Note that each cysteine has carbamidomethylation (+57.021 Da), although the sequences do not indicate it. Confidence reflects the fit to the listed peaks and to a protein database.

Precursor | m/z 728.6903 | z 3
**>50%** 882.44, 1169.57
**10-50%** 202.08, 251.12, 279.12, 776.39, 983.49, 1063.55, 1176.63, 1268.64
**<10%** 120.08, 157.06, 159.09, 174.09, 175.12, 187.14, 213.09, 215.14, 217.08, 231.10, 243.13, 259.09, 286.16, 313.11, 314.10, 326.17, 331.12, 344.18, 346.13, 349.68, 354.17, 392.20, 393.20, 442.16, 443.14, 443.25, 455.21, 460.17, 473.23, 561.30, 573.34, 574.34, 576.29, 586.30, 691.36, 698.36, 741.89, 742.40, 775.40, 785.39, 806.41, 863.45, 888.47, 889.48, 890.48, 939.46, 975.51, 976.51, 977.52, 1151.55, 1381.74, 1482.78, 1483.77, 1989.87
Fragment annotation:
* 175.12 = y1 +R
* 561.30 = y5
* 698.36 = y6 +H
* 349.68 = y6++
* 785.39 = y7 +S
* 393.20 = y7++
* 882.44 = y8 +P
* 983.49 = y9 +T
* 1169.57 = y10 +W
* 1268.64 = y11 +V
* 1381.74 = y12 +L
* 1482.78 = y13 +T
* 741.89 = y13++
* 806.41 = y14++ +E
* 202.08 = b2 +NS
* 331.12 = b3 +E
* 460.17 = b4 +E
* 1151.55 = y10-H2O
* 576.29 = y10-H2O++
* 313.11 = b3-H2O
* 314.10 = b3-NH3
* 442.16 = b4-H2O
* 443.14 = b4-NH3
* 939.46 = b17-NH3++
* 174.09 = a2
* 187.14 = int. TL-CO
* 213.09 = int. ET-H2O
* 215.14 = int. TL
* 217.08 = int. SE
* 231.10 = int. ET
* 243.13 = int. EL
* 259.09 = int. EE
* 286.16 = int. VW
* 326.17 = int. LET-H2O
* 344.18 = int. LET
* 346.13 = int. SEE
* 443.25 = int. ETLV
* 473.23 = int. ELET
* 159.09 = imm W
* 1483.77 = y13 isotope
Rank 1: NSEELETLVWTPSHGLTDR - near certain, 99%
Modified residues: none
Chemical formula: C94H146N26O34
Precursor mass error: -0.2 ppm
Bond coverage: 14 of 18
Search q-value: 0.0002
Protein match: Metastasis-associated protein MTA3 (LOC113504993, A0A7E5WRR6)
Organism: Trichoplusia ni
Precursor neutral mass: 2183.049 Da
Residues whose order the peaks leave open: N1-S2, G15-D18

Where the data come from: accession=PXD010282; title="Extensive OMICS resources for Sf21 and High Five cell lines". The study covers Spodoptera frugiperda and Trichoplusia ni. The sample: strain: High Five; material: cells; extract: tryptic peptides, high pH reversed-phase prefractionated; method: MaxQuant Andromeda peak list, HCD FTMS. Peptides were generated by digestion with trypsin. The software merged each recognised isotope cluster into one peak at charge 1.